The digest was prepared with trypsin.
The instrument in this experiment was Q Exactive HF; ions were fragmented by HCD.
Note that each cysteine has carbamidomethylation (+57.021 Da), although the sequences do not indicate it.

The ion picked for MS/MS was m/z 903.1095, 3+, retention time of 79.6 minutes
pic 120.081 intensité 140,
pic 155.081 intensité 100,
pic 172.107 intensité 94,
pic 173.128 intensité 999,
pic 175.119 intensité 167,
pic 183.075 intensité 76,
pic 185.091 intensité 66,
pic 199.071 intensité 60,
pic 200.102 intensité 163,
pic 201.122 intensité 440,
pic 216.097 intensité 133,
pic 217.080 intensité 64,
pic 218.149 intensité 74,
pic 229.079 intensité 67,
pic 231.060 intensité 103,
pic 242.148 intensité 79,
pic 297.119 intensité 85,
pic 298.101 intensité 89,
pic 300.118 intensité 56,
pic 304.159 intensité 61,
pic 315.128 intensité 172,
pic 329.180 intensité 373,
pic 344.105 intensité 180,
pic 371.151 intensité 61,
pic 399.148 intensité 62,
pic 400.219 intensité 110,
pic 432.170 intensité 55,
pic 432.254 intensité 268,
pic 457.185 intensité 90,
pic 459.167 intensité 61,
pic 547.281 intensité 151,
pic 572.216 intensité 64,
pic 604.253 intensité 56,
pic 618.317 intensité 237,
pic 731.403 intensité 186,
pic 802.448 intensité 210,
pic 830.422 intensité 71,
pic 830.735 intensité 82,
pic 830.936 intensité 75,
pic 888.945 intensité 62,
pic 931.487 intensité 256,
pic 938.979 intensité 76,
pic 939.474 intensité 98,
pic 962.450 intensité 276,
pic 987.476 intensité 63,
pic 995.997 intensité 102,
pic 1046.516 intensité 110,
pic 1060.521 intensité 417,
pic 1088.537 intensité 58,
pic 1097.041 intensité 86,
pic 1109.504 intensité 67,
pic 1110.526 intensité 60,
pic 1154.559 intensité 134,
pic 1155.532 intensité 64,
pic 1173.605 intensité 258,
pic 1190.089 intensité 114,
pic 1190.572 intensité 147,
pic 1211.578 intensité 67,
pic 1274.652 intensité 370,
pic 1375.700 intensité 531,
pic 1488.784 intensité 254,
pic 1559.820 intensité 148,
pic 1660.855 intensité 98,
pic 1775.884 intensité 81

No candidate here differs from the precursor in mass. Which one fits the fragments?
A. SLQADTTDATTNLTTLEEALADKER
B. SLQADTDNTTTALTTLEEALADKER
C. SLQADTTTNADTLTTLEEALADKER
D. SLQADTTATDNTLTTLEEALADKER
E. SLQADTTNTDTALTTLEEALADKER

E - SLQADTTNTDTALTTLEEALADKER. b and y ions matched: 21 for A, 23 for B, 22 for C, 21 for D and 26 for E.

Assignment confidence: 99%
Peaks accounted for:
175.12  y1+
304.16  y2+
432.25  y3+
547.28  y4+
618.32  y5+
731.40  y6+
802.45  y7+
931.49  y8+
1060.52  y9+
1173.61  y10+
1274.65  y11+
1375.70  y12+
1488.78  y13+
1559.82  y14+
1660.86  y15+
830.94  y15++
1775.88  y16+
938.98  y17++
996.00  y18++
1046.52  y19++
1097.04  y20++
1154.56  y21++
1190.09  y22++
201.12  b2+
329.18  b3+
400.22  b4+
987.48  y18-NH3++
1088.54  y20-NH3++
173.13  a2+
172.11  QA-CO internal
199.07  DT-H2O internal
200.10  QA internal
216.10  TN internal
217.08  DT internal
242.15  LQ internal
315.13  QAD internal
432.17  DTTN internal
939.47  y17++ 13C